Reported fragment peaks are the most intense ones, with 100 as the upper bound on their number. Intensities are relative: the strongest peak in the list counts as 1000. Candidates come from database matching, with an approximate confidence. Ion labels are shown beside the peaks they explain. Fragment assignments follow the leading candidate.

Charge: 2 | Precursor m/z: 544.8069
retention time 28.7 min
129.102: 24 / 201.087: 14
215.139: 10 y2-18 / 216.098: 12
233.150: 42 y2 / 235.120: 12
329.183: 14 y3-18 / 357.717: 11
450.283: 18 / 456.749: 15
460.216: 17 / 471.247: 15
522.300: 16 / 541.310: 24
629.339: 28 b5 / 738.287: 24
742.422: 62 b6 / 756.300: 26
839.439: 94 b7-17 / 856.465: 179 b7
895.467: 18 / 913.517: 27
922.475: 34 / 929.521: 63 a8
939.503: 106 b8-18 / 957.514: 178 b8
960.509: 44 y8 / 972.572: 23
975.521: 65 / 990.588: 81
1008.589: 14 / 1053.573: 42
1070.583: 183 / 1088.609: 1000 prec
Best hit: KSRQELNTI (confidence 99%)
Modified residues: none
Molecular formula: C45H81N15O16
Monoisotopic mass: 1087.5986 Da
Precursor mass error: +0.6 ppm
Matched intensity: 72%
Backbone bonds with an ion: 5 of 8
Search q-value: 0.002
From protein: Integrin alpha-M (ITGAM, P11215)
Order not shown by the fragments: S2-E5

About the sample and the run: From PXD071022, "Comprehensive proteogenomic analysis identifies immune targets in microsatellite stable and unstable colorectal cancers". Species of origin: Homo sapiens. Conditions of this sample: material: primary tumor tissue (colon); clinical group: colorectal adenocarcinoma; extract: HLA class I peptides (W6/32 immunoprecipitation). The peptides went into the measurement without being digested by a protease. Measured on Orbitrap Ascend.